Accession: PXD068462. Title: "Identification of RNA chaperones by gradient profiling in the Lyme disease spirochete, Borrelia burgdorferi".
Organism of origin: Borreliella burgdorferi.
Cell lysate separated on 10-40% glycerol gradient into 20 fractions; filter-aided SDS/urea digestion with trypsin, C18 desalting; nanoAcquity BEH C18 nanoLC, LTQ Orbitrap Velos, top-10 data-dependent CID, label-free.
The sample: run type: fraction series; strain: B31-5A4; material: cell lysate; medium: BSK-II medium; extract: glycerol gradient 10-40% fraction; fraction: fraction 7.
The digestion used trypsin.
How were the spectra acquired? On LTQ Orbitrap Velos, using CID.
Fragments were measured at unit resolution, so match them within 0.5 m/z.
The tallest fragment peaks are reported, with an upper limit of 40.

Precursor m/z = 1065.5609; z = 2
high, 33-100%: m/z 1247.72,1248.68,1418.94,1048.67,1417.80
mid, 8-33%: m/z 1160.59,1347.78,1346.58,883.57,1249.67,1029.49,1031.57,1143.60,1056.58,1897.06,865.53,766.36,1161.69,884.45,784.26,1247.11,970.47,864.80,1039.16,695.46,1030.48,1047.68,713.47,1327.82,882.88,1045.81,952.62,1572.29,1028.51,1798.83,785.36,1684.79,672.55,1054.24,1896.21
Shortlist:
  AGSVVDAIAVSEDDEILLVSK [very high]
Modified residues: none
Molecular formula: C92H156N22O35
Calculated mass: 2129.1103 Da
Backbone bonds with an ion: 8 of 20
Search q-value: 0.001
Source protein: DNA gyrase subunit A (gyrA, O51396)
Residues: 750-770
Organism: Borreliella burgdorferi
Order taken from the database: A1-I8, D13-E15, L18-V19, S20-K21
Annotated peaks: y6 = 672.55 | b8-H2O = 695.46 | b8 = 713.47 | b9-H2O = 766.36 | b9 = 784.26 | b9 isotope = 785.36 | b10-H2O = 865.53 | b10 = 883.57 | b10 isotope = 884.45 | b11-H2O = 952.62 | b11 = 970.47 | y9 = 1031.57 | parent-H2O 2+ = 1056.58 | y10-NH3 = 1143.60 | y10 = 1160.59 | y10 isotope = 1161.69 | y11 = 1247.72 | y11 isotope = 1248.68 | y12 = 1346.58 | y13 = 1417.80 | b17 = 1684.79 | b19 = 1897.06